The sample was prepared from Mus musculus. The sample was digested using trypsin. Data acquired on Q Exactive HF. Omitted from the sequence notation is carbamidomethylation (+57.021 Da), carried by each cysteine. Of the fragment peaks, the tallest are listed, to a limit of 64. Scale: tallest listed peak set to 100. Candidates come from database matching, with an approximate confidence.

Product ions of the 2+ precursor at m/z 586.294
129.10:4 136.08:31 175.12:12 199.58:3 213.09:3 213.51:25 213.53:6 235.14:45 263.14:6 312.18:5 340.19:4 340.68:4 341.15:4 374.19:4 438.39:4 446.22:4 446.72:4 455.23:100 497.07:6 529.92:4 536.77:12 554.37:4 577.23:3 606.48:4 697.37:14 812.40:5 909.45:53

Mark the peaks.
175.12 y1, 312.18 y2, 697.37 y5, 812.40 y6, 909.45 y7, 455.23 y7 2+, 263.14 b2, 340.19 y5-H2O 2+, 340.68 y5-NH3 2+, 446.22 y7-H2O 2+, 446.72 y7-NH3 2+, 235.14 a2, 213.09 int. PD, 341.15 int. PDQ, 136.08 immonium Y

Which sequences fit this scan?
{"YVPDQKEHR": "99%"}

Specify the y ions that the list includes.
y1, y2, y5, y6 and y7.

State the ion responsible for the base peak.
It is y7 2+ at m/z 455.23: the last 7 residues (PDQKEHR), charge 2+.

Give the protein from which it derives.
ATP-dependent DNA/RNA helicase DHX36 (Dhx36, Q8VHK9), residues 400 to 408.

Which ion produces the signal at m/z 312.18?
The identity of the m/z 312.18 peak is y2: the last 2 residues (HR), charge 1+.